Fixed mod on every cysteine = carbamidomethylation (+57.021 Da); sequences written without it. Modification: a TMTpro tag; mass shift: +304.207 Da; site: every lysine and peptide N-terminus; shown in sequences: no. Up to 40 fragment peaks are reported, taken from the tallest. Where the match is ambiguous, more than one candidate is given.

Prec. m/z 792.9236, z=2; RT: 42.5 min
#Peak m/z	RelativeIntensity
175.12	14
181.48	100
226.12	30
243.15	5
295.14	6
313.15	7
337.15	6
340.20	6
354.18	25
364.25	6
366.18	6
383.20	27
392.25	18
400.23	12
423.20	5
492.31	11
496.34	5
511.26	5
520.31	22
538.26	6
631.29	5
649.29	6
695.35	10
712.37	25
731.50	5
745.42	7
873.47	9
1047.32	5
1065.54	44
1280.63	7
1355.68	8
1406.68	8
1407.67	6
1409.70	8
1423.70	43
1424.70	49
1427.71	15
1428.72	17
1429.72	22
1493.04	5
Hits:
1. SQPQQPSQPQR (99%)
Formula: C60[13C]7H110N20[15N]2O22; Calculated monoisotopic mass: 1583.8341 Da; Mass error: -0.9 ppm; Matched intensity: 41%; Residues whose order the peaks leave open: P3-Q4, P6-Q8, P9-Q10
Fragment ions: {"175.12": "y1", "295.14": "int QPS-18", "313.15": "int QPS", "354.18": "int QPQ", "364.25": "a1", "383.20": "y3-17", "392.25": "b1", "400.23": "y3", "492.31": "a2", "511.26": "y4-17", "520.31": "b2", "538.26": "int PQQPS", "695.35": "y6-17", "712.37": "y6", "745.42": "b4", "873.47": "b5", "1065.54": "y9"}

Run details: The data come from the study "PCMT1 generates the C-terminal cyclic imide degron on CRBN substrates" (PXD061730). Organisms in this study: Homo sapiens and Mus musculus. The sample: run type: fraction series; material: hippocampus; tmt channels: wild type and Crbn knockout mice (4 each); fraction: 14. Protease for the digest: trypsin. The spectra come from Orbitrap Eclipse, and fragmentation was by HCD.